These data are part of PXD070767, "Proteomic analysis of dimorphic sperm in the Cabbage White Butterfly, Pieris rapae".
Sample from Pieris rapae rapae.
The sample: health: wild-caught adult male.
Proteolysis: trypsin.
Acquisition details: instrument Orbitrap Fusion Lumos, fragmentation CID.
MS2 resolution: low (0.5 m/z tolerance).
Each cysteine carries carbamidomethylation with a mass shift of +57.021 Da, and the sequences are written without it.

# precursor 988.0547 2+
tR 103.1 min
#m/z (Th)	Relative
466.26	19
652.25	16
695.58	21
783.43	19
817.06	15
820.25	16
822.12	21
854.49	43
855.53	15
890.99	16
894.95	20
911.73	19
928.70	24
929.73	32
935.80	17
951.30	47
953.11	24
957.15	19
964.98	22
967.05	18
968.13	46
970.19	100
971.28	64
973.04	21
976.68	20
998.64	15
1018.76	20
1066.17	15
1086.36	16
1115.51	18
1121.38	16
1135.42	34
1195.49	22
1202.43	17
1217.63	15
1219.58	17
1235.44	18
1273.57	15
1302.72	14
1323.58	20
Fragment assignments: y3 +YQR = 466.26 | y5 +SV = 652.25 | y7 +LG = 822.12 | y8 +E = 951.30 | y10 +GL = 1121.38 | b9 = 854.49 | b14 = 1323.58 | y11-NH3 = 1217.63 | b12-H2O = 1135.42 | b9 isotope = 855.53
Interpretation: MLVIGAGVIGLELGSVYQR
Reliability: very likely, 90%
Formula: C89H151N23O25S; Precursor error: -1.2 ppm; Cleavages seen: 5 of 18; Observed mass: 1974.095 Da